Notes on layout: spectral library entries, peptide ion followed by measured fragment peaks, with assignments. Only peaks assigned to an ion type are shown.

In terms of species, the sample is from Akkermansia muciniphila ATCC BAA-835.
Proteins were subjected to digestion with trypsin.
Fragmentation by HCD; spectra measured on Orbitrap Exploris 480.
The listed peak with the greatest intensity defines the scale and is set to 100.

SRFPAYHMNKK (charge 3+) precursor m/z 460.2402
(104.053, 9) = imm. M
(110.071, 84) = imm. H
(129.102, 100) = y1-H2O
(130.086, 29) = y1-NH3
(136.076, 52) = imm. Y
(147.113, 42) = y1
(227.114, 9) = b2-NH3
(244.141, 8) = b2
(329.180, 19) = y5^2
(330.170, 8) = y8^3
(389.251, 10) = y3
(391.209, 31) = b3
(410.708, 8) = y6^2
(430.213, 30) = b7^2
(454.236, 18) = precursor-H2O^3
(454.567, 23) = precursor-NH3^3
(495.734, 9) = b8^2
(511.245, 8) = int(HMNK)
(520.292, 30) = y4
(531.305, 18) = a5
(552.755, 15) = b9^2
(559.299, 64) = b5
(608.292, 10) = b10-NH3^2
(616.803, 10) = b10^2
(617.299, 10) = b10^2 13C
(657.355, 22) = y5
(694.367, 40) = a6
(722.362, 69) = b6
(859.423, 17) = b7
Assignment confidence: 0.99

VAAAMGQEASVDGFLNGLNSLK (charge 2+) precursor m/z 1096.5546
(101.070, 17) = imm. Q
(120.081, 29) = imm. F
(129.102, 40) = y1-H2O
(186.086, 19) = int(GQ)
(242.150, 49) = b3
(285.190, 15) = a4
(313.187, 50) = b4
(347.224, 16) = y3
(444.224, 22) = b5
(461.275, 31) = y4
(629.296, 22) = b7
(631.382, 32) = y6
(745.424, 53) = y7
(758.353, 28) = b8
(858.509, 39) = y8
(1062.599, 73) = y10
(1087.565, 28) = precursor-H2O^2
(1088.036, 27) = precursor-NH3^2
(1177.621, 100) = y11
(1276.686, 49) = y12
(1363.720, 77) = y13
(1434.765, 72) = y14
(1563.806, 34) = y15
(1748.887, 36) = y17
Assignment confidence: 0.99